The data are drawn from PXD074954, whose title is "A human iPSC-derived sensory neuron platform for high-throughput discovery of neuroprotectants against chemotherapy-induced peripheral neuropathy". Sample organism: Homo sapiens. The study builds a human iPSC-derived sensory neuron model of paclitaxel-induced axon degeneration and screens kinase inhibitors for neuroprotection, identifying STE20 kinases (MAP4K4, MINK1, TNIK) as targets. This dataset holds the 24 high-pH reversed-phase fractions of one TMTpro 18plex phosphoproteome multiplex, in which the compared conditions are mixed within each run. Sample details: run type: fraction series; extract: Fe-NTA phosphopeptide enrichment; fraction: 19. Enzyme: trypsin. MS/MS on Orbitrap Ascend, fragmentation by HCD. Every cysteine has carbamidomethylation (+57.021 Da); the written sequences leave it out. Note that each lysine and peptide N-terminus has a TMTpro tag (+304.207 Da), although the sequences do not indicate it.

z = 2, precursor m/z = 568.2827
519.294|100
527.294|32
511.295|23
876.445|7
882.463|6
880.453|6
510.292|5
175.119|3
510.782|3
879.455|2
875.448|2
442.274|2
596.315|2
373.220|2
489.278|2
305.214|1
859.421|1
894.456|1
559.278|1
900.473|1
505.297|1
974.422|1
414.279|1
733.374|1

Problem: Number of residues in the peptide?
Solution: Its length is 7 residues.

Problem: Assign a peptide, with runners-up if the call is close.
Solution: HS[Phospho]PGPTR
ID confidence: high

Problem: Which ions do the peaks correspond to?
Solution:
175.119,y1
373.220,y3
527.294,y5
442.274,b1
596.315,y6-H3PO4
511.295,b2-H3PO4
414.279,a1
519.294,precursor-H3PO4++
559.278,precursor-H2O++
305.214,tag ion

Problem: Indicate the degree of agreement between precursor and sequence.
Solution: Against the calculated m/z of 568.2827, the error is +0.1 ppm.

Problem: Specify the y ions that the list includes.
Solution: y1, y3 and y5.

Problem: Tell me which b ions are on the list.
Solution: b1.